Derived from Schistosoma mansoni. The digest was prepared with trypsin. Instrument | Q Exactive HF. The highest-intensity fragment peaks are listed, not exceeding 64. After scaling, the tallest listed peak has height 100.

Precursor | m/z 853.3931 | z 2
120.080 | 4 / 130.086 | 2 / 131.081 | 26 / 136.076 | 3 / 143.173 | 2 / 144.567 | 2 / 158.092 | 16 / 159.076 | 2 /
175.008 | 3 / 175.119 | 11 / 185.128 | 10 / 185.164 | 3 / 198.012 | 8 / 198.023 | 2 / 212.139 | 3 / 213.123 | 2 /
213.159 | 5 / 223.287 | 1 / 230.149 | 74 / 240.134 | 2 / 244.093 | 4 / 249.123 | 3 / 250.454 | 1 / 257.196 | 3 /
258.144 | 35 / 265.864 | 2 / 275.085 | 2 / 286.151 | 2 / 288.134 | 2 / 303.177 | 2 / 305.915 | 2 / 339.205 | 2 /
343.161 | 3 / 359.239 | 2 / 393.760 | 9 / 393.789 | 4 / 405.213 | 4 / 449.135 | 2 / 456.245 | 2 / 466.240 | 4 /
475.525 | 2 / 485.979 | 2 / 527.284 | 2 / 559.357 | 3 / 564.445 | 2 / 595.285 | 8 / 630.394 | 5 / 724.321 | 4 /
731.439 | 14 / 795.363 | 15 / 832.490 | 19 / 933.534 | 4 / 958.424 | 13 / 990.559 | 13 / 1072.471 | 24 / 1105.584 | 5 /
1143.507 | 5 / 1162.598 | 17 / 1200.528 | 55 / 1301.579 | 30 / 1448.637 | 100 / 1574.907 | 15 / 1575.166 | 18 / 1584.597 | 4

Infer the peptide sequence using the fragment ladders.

Given a precursor m/z of 853.3931 and a charge of 2+, the neutral mass equals 1704.772 Da.

From a start of water plus a proton (19.018), the y ions read from the C-terminal end:
y1 175.119: +156.101 = R
y2 303.177: +128.058 = Q
y3 466.240: +163.063 = Y
y4 595.285: +129.045 = E
y5 724.321: +129.036 = E
y6 795.363: +71.042 = A
y7 958.424: +163.061 = Y
y8 1072.471: +114.047 = N
y9 1143.507: +71.036 = A
y10 1200.528: +57.021 = G
y11 1301.579: +101.051 = T
y12 1448.637: +147.058 = F
Last y ion to MH+: 257.14 = perhaps E + K, or R + T (order unknown)

b series from the N-terminal end, starting value H+ (1.007):
b1 159.076: +158.069 = T with the terminal +57.02
b2 258.144: +99.068 = V
b3 405.213: +147.069 = F

The matched peptide is [Carbamidomethyl]-TVFTGANYAEEYQR, calculated mass 1704.774 Da.

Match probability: 85%
Fragment matches:
- immonium F, 120.080
- a1, 131.081
- immonium Y, 136.076
- y1-NH3, 158.092
- b1, 159.076
- y1, 175.119
- a2, 230.149
- b2-H2O, 240.134
- FT internal, 249.123
- b2, 258.144
- y2-NH3, 286.151
- y2, 303.177
- b3, 405.213
- y3, 466.240
- y4, 595.285
- y5, 724.321
- y6, 795.363
- y7, 958.424
- y8, 1072.471
- y9, 1143.507
- y10, 1200.528
- y11, 1301.579
- y12, 1448.637